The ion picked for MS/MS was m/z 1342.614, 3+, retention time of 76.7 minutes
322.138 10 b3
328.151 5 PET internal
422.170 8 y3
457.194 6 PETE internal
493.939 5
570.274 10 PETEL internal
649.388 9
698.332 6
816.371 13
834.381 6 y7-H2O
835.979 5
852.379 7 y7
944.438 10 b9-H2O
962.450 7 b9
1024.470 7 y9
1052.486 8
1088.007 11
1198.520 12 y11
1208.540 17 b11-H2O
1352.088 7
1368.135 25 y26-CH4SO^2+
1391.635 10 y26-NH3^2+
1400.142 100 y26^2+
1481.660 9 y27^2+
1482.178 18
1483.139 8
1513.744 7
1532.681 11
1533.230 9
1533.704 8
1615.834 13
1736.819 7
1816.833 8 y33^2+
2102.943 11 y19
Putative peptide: TYGAPETELTYPPNM[+15.9949]VAAPLAEEEHVSSATSITEC[+57.0215]DK as its M+1 isotope (85%); alternatively anything else (15%)
Modified residues: oxidation on M15 and carbamidomethylation on C35; Explained intensity: 65%; Cleavages seen: 10 of 36; From protein: Microtubule-associated protein 1A (Map1a, Q9QYR6); Taxon: Mus musculus; Observed mass: 4024.820 Da (M+1 peak)

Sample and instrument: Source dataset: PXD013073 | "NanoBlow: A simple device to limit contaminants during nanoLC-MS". Species: Mus musculus. Experimental condition: material: brain tryptic digest; dose: 100 ng peptide injected. Protease used: trypsin. Note that the data were acquired on Q Exactive with HCD fragmentation.